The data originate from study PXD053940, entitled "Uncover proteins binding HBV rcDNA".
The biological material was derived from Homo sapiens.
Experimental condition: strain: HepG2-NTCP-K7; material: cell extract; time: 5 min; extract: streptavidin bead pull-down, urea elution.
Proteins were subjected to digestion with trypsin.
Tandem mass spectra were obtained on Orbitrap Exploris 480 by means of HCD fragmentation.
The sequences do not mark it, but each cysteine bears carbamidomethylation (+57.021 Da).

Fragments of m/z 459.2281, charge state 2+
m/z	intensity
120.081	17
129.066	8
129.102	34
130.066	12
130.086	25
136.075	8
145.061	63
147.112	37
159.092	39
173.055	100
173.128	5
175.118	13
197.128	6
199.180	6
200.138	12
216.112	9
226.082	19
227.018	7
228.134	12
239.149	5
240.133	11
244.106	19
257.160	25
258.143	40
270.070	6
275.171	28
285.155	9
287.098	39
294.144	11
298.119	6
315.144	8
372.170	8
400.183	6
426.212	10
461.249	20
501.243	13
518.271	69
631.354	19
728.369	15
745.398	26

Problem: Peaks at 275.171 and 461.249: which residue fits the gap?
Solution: Difference 186.078, in line with tryptophan (W) (residue mass 186.079).

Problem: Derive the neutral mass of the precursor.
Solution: Neutral mass: 916.442 Da; formula: (m/z − 1.00728) × 2.

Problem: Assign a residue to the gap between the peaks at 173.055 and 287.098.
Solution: Observed difference: 114.043. Matching residue: asparagine (N). Residue mass: 114.043.

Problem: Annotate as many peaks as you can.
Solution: [(129.102, "y1-H2O"), (130.086, "y1-NH3"), (145.061, "a1"), (147.112, "y1"), (159.092, "imm W"), (173.055, "b1"), (200.138, "int. NL-CO"), (216.112, "int. GW-CO"), (228.134, "int. NL"), (244.106, "int. GW"), (257.160, "y2-H2O"), (258.143, "y2-NH3"), (270.070, "b2-NH3"), (275.171, "y2"), (285.155, "int. NLG"), (287.098, "b2"), (315.144, "int. WQ"), (400.183, "b3"), (461.249, "y3"), (501.243, "y4-NH3"), (518.271, "y4"), (631.354, "y5"), (728.369, "y6-NH3"), (745.398, "y6")]

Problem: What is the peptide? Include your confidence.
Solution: [+43.0058]-ENLGWQK
Assignment confidence: 90%
Other possibilities: none found

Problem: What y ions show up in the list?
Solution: y1, y2, y3, y4, y5 and y6.

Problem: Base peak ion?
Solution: The ion b1 gives the peak at m/z 173.055; it corresponds to the first residue (E), charge 1+.

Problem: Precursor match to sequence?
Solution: Error in ppm: +1.5 (calculated m/z 459.2274).